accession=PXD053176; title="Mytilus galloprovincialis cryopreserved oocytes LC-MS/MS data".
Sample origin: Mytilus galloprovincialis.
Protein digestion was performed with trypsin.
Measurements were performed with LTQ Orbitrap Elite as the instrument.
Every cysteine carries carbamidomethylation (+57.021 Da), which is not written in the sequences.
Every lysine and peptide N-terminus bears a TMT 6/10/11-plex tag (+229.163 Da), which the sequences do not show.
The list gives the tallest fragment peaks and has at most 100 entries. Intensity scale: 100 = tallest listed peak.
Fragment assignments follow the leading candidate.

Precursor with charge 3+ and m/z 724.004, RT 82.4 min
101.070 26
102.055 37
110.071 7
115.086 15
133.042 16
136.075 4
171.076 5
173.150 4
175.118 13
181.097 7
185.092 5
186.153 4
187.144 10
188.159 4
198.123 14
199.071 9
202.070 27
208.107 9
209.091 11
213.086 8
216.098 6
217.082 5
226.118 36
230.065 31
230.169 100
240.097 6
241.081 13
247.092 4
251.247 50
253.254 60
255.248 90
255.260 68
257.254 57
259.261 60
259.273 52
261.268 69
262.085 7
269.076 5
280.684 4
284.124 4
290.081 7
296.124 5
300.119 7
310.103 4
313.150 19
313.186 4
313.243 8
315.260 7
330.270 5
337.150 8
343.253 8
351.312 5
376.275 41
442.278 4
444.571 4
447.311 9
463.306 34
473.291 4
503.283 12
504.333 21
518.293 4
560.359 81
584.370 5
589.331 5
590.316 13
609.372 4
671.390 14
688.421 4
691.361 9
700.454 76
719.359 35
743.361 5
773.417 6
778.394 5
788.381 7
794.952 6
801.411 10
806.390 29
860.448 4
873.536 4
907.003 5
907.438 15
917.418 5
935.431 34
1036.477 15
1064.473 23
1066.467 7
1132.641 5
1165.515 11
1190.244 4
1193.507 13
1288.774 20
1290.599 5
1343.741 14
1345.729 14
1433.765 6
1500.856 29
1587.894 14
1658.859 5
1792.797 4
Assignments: 376.28 [y(1)], 463.31 [y(2)], 560.36 [y(3)], 280.68 [y(3)++], 688.42 [y(4)], 343.25 [b(1)], 503.28 [b(2)], 590.32 [b(3)], 719.36 [b(4)], 806.39 [b(5)], 935.43 [b(6)], 1064.47 [b(7)], 1193.51 [b(8)], 671.39 [y(4)-NH3], 788.38 [b(5)-H2O], 917.42 [b(6)-H2O], 315.26 [a(1)], 691.36 [a(4)], 778.39 [a(5)], 907.44 [a(6)], 1036.48 [a(7)], 1165.52 [a(8)], 313.15 [internal QPS], 101.07 [imm Q], 102.06 [imm E], 133.04 [imm C(cam)], 230.17 [cleaved tag]
Suggested sequence: LCSESEEECEQPSK
Posterior probability: 0.99
Lower-ranked matches: none in contention
Modifications: only the fixed ones; Theoretical neutral mass: 2168.9971 Da; Cleavages seen: 12 of 13; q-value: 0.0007; Protein: GDP-fucose protein O-fucosyltransferase 2 (MGAL_10B073902, A0A8B6CG18); Residues the ladder does not order: C9-E10